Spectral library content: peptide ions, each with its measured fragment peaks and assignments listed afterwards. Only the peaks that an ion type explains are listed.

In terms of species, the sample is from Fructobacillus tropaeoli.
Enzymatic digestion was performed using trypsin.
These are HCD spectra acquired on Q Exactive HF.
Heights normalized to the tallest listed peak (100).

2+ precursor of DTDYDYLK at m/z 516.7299
> 74.061   26 "Imm-T"
> 84.081   16 "Imm-K-NH3"
> 86.097   15 "Imm-L/I"
> 88.040   33 "a(1)"
> 129.102   21 "y(1)-H2O"
> 130.086   22 "y(1)-NH3"
> 136.076   47 "Imm-Y"
> 147.113   40 "y(1)"
> 189.087   100 "a(2)"
> 199.071   41 "b(2)-H2O"
> 217.082   31 "b(2)"
> 242.186   3 "y(2)-H2O"
> 249.160   6 "YL-CO internal"
> 251.102   12 "DY-CO internal"
> 260.197   24 "y(2)"
> 277.154   3 "YL internal"
> 279.097   23 "DY internal"
> 314.097   8 "b(3)-H2O"
> 332.108   5 "b(3)"
> 392.182   4 "DYL internal"
> 394.124   46 "DYD internal"
> 423.260   21 "y(3)"
> 442.161   11 "YDY internal"
> 538.288   17 "y(4)"
> 557.188   5 "DYDY internal"
> 701.352   15 "y(5)"
> 816.371   10 "y(6)"
Assignment confidence: confident, 99%